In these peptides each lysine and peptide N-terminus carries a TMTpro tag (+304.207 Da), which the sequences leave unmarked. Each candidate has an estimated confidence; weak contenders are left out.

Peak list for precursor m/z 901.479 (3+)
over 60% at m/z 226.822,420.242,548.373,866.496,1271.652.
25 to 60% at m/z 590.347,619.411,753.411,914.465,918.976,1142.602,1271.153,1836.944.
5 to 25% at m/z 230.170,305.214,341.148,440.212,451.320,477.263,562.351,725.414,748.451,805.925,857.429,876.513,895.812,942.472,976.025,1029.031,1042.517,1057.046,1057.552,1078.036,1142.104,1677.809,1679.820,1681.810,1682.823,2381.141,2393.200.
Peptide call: DGIYLPEGGVIQEIGAEAPK with a calcium ion in place of two protons (+37.947 Da) (unlocalised) [high, 90%]
Source protein: Copper-containing nitrite reductase (Bd2608, Q6MK08); Position in protein: 335-354; Organism: Bdellovibrio bacteriovorus; Neutral mass: 2701.415 Da
Assignments:
305.214  intact tag
341.148  internal-PEGG
420.242  b1
440.212  internal-PEGGV
451.320  y1
477.263  b2
548.373  y2
562.351  a3
590.347  b3
619.411  y3
725.414  a4
748.451  y4
753.411  b4
805.925  y13++
866.496  b5
876.513  y6
895.812  prec-NH3+++
918.976  y15++
1057.046  y17++
1057.552  y17++ iso1
1142.104  y19++
1142.602  y19++ iso1
1836.944  y15

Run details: The digestion used trypsin. MS used: Orbitrap Fusion Lumos.